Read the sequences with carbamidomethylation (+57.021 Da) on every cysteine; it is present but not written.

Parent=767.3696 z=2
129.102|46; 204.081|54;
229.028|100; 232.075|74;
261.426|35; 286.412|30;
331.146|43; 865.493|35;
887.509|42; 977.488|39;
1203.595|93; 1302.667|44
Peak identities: 887.509 [y7], 1203.595 [y10 +SND], 1302.667 [y11 +V], 232.075 [b2 +CA], 331.146 [b3 +V], 204.081 [a2]
Top candidate: CAVSNDLTQQEIR
Confidence: probable, 90%
Other possibilities: none
Modifications: only the fixed ones
Mass error: -0.4 ppm
Intensity explained: 55%
Bonds covered: 3 of 12
Taxon: Homo sapiens
Measured neutral mass: 1532.725 Da

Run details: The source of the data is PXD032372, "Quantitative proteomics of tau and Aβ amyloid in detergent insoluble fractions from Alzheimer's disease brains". Sample from Homo sapiens. The sample: material: frontal cortex; clinical group: Alzheimer's disease. enzyme=trypsin. Acquisition details: instrument Orbitrap Eclipse, fragmentation HCD.